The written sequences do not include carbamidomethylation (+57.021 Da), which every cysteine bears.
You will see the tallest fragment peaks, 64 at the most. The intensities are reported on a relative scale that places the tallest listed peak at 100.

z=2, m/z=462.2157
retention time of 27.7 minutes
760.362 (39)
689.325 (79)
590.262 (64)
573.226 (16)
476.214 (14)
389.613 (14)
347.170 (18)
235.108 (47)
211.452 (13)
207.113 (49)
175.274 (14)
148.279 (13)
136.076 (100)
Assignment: YAVNEGDR
Assignment confidence: 0.99
Molecular formula: C38H58N12O15 | Calculated mass: 922.4145 Da | Precursor error: +2.6 ppm | Matched intensity: 89% | Bond coverage: 5 of 7 | From protein: Neuroglian (BV898_06991, A0A1W0WUQ2) | Species: Hypsibius exemplaris | Neutral mass: 922.417 Da
Identified fragments: 347.170 is y3+ | 476.214 is y4+ | 590.262 is y5+ | 689.325 is y6+ | 760.362 is y7+ | 235.108 is b2+ | 573.226 is y5-NH3+ | 207.113 is a2+ | 136.076 is Imm-Y

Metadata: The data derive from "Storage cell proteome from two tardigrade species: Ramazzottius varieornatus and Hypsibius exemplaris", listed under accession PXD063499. Organisms in this study: Ramazzottius varieornatus and Hypsibius exemplaris. Recorded for this sample: material: storage cells; treatment: starved 48 h. Proteolytic enzyme: trypsin. Instrument used: Orbitrap Exploris 480. Fragmentation used: HCD.